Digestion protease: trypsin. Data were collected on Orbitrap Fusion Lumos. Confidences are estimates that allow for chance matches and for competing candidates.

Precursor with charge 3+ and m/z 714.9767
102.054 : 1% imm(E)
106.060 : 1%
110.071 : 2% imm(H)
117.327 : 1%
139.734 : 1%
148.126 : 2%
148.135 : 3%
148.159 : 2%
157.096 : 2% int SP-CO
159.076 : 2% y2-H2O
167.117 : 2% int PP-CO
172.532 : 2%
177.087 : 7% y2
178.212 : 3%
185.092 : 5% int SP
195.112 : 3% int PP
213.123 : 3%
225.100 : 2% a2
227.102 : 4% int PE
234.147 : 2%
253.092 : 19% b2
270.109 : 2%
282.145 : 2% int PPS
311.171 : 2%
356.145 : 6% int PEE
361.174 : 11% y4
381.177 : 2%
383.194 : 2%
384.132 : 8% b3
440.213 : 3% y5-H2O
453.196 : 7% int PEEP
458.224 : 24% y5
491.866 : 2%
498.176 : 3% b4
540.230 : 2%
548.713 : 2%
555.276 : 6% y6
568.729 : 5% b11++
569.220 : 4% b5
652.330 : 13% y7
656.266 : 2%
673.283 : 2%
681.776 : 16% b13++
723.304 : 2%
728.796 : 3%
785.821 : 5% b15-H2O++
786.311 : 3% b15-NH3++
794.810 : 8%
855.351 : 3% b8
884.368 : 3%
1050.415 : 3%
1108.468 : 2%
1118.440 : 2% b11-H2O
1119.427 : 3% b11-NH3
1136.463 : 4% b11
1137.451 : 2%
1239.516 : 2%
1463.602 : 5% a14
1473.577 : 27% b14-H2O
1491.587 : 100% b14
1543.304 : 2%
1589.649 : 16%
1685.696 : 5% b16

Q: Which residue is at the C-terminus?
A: The residue is alanine (A).

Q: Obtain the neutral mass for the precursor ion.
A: With 1.00728 as the proton mass, (m/z − 1.00728) × 3 = 2141.908 Da.

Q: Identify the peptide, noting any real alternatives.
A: DHMNASAQGHSPEEPPPPSSA (near certain, 99%)

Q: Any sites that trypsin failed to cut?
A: Zero.

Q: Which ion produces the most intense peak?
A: Ion b14 is the peak at m/z 1491.587: the first 14 residues (DHMNASAQGHSPEE), charge 1+.

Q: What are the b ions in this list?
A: b2, b3, b4, b5, b8, b11, b13, b14 and b16.

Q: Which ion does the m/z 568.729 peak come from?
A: Peak m/z 568.729 -> b11++: the first 11 residues (DHMNASAQGHS), charge 2+.